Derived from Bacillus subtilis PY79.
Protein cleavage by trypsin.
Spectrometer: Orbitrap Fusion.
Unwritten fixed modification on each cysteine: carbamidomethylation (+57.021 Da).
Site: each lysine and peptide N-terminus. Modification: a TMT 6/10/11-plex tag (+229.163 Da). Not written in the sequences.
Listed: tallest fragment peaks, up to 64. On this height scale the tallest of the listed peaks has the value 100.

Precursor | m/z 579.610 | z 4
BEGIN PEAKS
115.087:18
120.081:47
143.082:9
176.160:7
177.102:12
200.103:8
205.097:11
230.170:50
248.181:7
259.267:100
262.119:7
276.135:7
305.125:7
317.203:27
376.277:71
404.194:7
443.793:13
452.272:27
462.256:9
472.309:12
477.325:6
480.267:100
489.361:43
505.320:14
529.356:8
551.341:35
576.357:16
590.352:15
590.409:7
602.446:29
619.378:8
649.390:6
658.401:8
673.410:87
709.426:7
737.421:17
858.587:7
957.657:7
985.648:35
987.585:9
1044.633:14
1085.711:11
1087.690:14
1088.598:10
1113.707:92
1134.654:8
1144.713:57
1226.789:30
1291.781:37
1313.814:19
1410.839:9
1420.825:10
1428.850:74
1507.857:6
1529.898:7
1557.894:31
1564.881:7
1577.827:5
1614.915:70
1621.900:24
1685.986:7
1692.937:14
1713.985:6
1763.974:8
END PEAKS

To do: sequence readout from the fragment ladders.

Precursor m/z 579.610, charge 4+, neutral mass 2314.411 Da.

Take water plus a proton (19.018) as the start and read the y series from the C-terminus:
y1 376.277: +357.259 = K(+229.16)
y2 489.361: +113.084 = L/I
y3 602.446: +113.085 = L/I
Remaining mass between the last y ion and MH+: 1712.97 = residues not identified by this step

b series, N-terminal end first, starting from the mass of a proton (1.007):
b(n) 985.648: +984.641 = residues not identified by this step
b(n) 1113.707: +128.059 = Q
b(n) 1226.789: +113.082 = L/I
b(n) 1313.814: +87.025 = S
b(n) 1428.850: +115.036 = D
b(n) 1557.894: +129.044 = E
b(n) 1614.915: +57.021 = G
b(n) 1713.985: +99.070 = V
Last b ion to MH+ minus water: 583.42 = residues not identified by this step

These singly charged ions give only part of the sequence: [gap 984.641]QLSDEGVLLK. L stands for leucine or isoleucine, which have the same mass.

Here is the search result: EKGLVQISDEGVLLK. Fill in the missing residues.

984.641 Da is (+229.16)-EK(+229.16)GLV, whose residues add up to 984.637.
Total: 2314.408 Da calculated, 2314.411 Da from the precursor.

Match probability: 0.99
Fragment assignments: y1+ +K (376.277), y2+ +L (489.361), y3+ +L (602.446), b4++ (443.793), b5+ +V (985.648), b6+ +Q (1113.707), b7+ +I (1226.789), b8+ +S (1313.814), b9+ +D (1428.850), b10+ +E (1557.894), b11+ +G (1614.915), b12+ +V (1713.985), b9-H2O+ (1410.839), a5+ (957.657), a6+ (1085.711), a10+ (1529.898), a12+ (1685.986), tag ion (230.170)